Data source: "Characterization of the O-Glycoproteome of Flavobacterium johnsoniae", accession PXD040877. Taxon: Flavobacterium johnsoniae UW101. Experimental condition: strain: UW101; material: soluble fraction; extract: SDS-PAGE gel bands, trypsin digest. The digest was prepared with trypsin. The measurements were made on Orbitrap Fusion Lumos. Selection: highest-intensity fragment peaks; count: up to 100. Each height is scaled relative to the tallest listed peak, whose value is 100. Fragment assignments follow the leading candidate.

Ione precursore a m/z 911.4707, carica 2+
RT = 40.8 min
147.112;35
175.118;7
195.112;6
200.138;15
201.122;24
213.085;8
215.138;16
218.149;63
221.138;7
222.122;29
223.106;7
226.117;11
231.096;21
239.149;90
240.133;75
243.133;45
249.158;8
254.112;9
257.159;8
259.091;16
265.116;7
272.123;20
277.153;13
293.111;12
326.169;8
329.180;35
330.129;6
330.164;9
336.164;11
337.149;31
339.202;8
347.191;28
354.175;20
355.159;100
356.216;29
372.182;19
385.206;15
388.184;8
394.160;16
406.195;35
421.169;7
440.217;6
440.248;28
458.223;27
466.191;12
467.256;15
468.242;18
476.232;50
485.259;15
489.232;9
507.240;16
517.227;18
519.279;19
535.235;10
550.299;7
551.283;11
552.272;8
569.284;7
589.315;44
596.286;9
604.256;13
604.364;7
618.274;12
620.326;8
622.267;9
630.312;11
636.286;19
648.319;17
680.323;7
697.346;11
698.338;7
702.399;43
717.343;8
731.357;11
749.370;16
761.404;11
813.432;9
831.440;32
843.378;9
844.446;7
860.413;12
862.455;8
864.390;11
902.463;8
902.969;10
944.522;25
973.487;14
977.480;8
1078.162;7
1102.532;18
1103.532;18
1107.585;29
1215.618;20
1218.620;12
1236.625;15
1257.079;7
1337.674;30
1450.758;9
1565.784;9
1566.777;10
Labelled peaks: 147.112 [y1] | 200.138 [y2-H2O] | 201.122 [y2-NH3] | 213.085 [int TE-H2O] | 215.138 [int LT] | 218.149 [y2] | 231.096 [int TE] | 239.149 [b2-H2O] | 240.133 [b2-NH3] | 243.133 [int LE] | 249.158 [int YL-CO] | 257.159 [b2] | 259.091 [int EE] | 265.116 [int EY-CO] | 277.153 [int YL] | 293.111 [int EY] | 329.180 [y3-H2O] | 330.129 [int EEA] | 330.164 [y3-NH3] | 347.191 [y3] | 354.175 [b3-H2O] | 355.159 [b3-NH3] | 356.216 [int LEL] | 372.182 [b3] | 388.184 [int EYL-H2O] | 394.160 [int TEY] | 406.195 [int EYL] | 458.223 [y4-H2O] | 467.256 [b4-H2O] | 468.242 [b4-NH3] | 476.232 [y4] | 485.259 [int ELLE] | 507.240 [int LTEY] | 519.279 [int YLEL] | 535.235 [int EYLE] | 569.284 [b5-NH3] | 589.315 [y5] | 697.346 [b6-H2O] | 698.338 [b6-NH3] | 702.399 [y6] | 813.432 [y7-H2O] | 831.440 [y7] | 860.413 [b7-H2O] | 902.463 [parent-H2O 2+] | 902.969 [parent-H2O 2+ isotope] | 944.522 [y8] | 973.487 [b8-H2O] | 1102.532 [b9-H2O] | 1103.532 [b9-H2O isotope] | 1107.585 [y9] | 1215.618 [b10-H2O] | 1218.620 [y10-H2O] | 1236.625 [y10] | 1337.674 [y11] | 1450.758 [y12] | 1565.784 [y13] | 1566.777 [y13 isotope]
Suggested sequence: QKDLTEYLELLEEAK
Est. probability: 99%
Mods: none
Elemental formula: C81H132N18O29
Precursor mass error: -7.6 ppm
Cleavages seen: 13 of 14
From protein: Threonine--tRNA ligase (thrS, A5FP01)
Protein positions: 223-237
Protein's organism: Flavobacterium johnsoniae
Measured neutral mass: 1820.927 Da